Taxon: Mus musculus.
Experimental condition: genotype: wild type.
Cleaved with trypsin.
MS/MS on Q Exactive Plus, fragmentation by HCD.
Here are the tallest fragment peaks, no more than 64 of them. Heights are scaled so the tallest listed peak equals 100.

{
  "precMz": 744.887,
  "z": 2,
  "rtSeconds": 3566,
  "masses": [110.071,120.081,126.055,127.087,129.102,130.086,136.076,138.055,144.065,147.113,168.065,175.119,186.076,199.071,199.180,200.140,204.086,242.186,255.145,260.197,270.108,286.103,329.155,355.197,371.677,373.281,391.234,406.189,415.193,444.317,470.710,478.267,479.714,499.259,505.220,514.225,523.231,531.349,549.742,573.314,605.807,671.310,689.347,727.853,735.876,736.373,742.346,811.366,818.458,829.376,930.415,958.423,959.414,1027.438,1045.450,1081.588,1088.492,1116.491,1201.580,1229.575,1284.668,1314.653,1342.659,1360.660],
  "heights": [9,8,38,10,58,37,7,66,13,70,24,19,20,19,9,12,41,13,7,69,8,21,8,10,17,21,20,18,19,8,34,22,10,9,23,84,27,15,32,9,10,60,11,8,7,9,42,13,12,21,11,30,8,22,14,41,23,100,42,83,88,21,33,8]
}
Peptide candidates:
1. RD[Carbamidomethyl]VAGDASESALLK (confidence 30%)
2. [Carbamidomethyl]-RDVAGDASESALLK (confidence 25%)
These differ only in where the modification sits.
Measured neutral mass: 1487.759 Da
Fragment assignments, assuming the first: 147.113 [y1+], 260.197 [y2+], 373.281 [y3+], 444.317 [y4+], 531.349 [y5+], 818.458 [y8+], 329.155 [b2+], 499.259 [b4+], 671.310 [b6+], 742.346 [b7+], 371.677 [b7++], 829.376 [b8+], 415.193 [b8++], 958.423 [b9+], 479.714 [b9++], 1045.450 [b10+], 523.231 [b10++], 1116.491 [b11+], 1229.575 [b12+], 1342.659 [b13+], 129.102 [y1-H2O+], 130.086 [y1-NH3+], 242.186 [y2-H2O+], 1314.653 [y13-H2O+], 811.366 [b8-H2O+], 406.189 [b8-H2O++], 470.710 [b9-H2O++], 1027.438 [b10-H2O+], 514.225 [b10-H2O++], 549.742 [b11-H2O++], 1088.492 [a11+], 1201.580 [a12+], 735.876 [parent-H2O++], 736.373 [parent-NH3++]